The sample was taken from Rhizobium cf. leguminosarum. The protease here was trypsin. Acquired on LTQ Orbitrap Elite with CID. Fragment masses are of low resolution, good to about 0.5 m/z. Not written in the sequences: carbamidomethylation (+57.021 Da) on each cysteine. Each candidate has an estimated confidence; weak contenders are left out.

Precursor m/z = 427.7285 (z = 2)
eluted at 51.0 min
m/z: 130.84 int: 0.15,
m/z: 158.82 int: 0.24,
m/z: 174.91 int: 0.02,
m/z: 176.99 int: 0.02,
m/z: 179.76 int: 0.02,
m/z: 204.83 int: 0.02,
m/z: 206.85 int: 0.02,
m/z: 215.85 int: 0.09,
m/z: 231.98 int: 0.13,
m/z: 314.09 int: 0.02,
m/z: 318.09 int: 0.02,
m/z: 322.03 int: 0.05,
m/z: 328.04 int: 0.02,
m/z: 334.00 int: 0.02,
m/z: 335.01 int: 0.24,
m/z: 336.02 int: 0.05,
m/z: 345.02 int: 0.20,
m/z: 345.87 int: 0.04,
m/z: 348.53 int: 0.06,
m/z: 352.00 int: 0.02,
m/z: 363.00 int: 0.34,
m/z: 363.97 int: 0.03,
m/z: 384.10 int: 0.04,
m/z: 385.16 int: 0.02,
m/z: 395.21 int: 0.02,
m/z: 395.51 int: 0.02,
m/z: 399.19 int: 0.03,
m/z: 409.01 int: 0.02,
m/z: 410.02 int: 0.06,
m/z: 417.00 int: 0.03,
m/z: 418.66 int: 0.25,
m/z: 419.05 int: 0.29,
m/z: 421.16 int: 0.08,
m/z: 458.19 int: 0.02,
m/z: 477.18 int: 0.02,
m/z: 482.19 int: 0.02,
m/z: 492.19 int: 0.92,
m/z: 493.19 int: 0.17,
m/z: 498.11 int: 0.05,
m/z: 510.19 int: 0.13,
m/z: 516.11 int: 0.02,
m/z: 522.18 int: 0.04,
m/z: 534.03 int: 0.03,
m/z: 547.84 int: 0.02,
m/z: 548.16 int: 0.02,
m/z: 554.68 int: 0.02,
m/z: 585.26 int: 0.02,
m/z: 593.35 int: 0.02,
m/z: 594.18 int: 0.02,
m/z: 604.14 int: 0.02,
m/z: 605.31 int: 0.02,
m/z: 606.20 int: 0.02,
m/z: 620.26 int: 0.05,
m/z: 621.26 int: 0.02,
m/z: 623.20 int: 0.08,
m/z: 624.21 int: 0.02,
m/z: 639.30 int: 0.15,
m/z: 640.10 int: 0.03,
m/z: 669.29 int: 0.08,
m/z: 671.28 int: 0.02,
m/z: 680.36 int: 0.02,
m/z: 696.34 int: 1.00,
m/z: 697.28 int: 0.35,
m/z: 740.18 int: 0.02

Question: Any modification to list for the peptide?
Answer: No, none to report.

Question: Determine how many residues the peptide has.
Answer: 8 residues.

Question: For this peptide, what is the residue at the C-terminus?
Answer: Arginine (R).

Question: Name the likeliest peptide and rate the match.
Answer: SAGFFLGR
Probability: 99%

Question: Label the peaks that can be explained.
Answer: 130.84 = a2; 158.82 = b2; 174.91 = y1; 215.85 = b3; 231.98 = y2; 335.01 = a4; 345.02 = y3 or b4-H2O; 348.53 = y6++; 363.00 = b4; 363.97 = b4 isotope; 384.10 = y7++; 418.66 = parent-H2O++; 492.19 = y4; 493.19 = y4 isotope; 510.19 = b5; 623.20 = b6; 624.21 = b6 isotope; 639.30 = y5; 640.10 = y5 isotope; 696.34 = y6; 697.28 = y6 isotope

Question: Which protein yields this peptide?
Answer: Probable septum site-determining protein MinC (minC, A0A7W9ZR87, Rhizobium leguminosarum), residues 43 to 50; the same sequence is also encoded elsewhere (other genes: 1).

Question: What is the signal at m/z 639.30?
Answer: For m/z 639.30, the assignment is y5: the last 5 residues (FFLGR), charge 1+.